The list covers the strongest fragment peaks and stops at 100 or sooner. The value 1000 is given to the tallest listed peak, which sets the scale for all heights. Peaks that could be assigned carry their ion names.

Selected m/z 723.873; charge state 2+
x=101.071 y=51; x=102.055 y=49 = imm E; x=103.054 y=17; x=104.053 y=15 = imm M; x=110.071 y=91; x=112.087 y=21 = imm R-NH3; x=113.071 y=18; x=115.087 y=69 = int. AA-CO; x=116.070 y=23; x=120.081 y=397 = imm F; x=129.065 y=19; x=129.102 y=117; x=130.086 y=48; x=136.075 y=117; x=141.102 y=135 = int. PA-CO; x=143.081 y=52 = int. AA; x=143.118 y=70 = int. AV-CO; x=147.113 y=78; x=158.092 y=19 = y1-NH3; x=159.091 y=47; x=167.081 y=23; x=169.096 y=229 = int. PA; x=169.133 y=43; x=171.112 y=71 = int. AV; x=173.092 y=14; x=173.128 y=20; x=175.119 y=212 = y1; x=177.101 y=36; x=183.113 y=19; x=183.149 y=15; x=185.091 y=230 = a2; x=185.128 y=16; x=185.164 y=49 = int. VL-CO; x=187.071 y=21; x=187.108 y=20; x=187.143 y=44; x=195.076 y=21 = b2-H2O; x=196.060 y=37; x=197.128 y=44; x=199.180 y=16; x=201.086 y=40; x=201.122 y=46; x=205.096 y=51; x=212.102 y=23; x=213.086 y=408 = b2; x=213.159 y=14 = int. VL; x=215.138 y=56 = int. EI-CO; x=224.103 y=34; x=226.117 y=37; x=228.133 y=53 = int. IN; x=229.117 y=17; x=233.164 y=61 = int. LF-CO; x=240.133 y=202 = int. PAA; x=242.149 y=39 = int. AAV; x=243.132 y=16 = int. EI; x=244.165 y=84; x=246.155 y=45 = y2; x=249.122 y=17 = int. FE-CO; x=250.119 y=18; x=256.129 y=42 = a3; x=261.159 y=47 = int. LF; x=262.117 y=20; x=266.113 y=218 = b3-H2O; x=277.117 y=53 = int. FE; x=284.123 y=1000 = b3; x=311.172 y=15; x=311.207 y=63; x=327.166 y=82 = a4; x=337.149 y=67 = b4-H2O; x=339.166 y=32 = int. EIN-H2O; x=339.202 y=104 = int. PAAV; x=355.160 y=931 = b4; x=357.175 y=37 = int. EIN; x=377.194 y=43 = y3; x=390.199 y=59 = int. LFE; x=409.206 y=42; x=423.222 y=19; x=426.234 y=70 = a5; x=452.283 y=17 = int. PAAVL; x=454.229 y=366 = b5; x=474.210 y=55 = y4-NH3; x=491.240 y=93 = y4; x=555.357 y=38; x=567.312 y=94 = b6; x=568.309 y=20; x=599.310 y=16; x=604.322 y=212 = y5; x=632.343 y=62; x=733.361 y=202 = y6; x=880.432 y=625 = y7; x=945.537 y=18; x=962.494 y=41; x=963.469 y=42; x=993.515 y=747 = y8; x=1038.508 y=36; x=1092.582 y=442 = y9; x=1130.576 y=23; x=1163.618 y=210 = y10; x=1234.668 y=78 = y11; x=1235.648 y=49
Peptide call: DPAAVLFEINMAR, very high
Calculated monoisotopic mass: 1445.7337 Da
Bond coverage: 11 of 12
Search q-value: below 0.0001
Protein: Multifunctional fusion protein (rbcS, G9FID9)
Residues: 60-72
Organism: Phaeocystis antarctica
Measured neutral mass: 1445.731 Da
Residues whose order the peaks leave open: D1-P2

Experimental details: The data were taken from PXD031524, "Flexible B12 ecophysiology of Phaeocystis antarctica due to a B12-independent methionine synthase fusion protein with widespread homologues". Species: Phaeocystis antarctica. Digestion of the proteins employed trypsin. MS used: Q Exactive.